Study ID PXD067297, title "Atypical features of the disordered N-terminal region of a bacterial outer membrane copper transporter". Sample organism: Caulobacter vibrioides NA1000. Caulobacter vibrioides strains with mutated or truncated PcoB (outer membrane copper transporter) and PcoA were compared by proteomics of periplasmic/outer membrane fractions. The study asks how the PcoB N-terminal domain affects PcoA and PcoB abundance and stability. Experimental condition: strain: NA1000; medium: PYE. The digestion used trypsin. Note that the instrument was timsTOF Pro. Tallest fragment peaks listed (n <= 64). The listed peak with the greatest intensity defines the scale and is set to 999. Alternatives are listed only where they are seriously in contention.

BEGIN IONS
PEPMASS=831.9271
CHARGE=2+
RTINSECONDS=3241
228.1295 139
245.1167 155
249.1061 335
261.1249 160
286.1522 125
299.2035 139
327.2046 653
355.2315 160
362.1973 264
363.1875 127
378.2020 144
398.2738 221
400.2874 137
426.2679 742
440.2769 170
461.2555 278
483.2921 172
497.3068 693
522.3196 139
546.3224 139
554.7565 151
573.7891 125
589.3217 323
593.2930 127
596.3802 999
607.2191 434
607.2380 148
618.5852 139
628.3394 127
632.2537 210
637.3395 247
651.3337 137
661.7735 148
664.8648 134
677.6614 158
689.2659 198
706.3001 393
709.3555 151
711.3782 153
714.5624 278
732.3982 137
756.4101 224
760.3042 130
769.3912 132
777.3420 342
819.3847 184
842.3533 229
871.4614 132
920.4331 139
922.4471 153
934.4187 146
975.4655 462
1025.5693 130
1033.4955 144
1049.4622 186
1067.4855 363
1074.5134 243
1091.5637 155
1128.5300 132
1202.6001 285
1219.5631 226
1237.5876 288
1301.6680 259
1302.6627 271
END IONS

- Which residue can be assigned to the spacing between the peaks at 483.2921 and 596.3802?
  Spacing 113.0881 -> leucine or isoleucine (L/I), residue mass 113.0841.

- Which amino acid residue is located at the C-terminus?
  Glutamate [E].

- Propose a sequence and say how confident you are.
    GVAVVGIC[Carbamidomethyl]NGFQVLTE | high

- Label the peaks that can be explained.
  b7 at 596.3802; b5 at 426.2679; b4 at 327.2046; y9 at 1067.4855; y2 at 249.1061; y5 at 589.3217; y11 at 1237.5876; b12 at 1202.6001; y4 at 461.2555; b13 isotope at 1302.6627; y3 at 362.1973; b13 at 1301.6680; y11-H2O at 1219.5631; b8 at 756.4101; a5 at 398.2738; y9-H2O at 1049.4622; b6 at 483.2921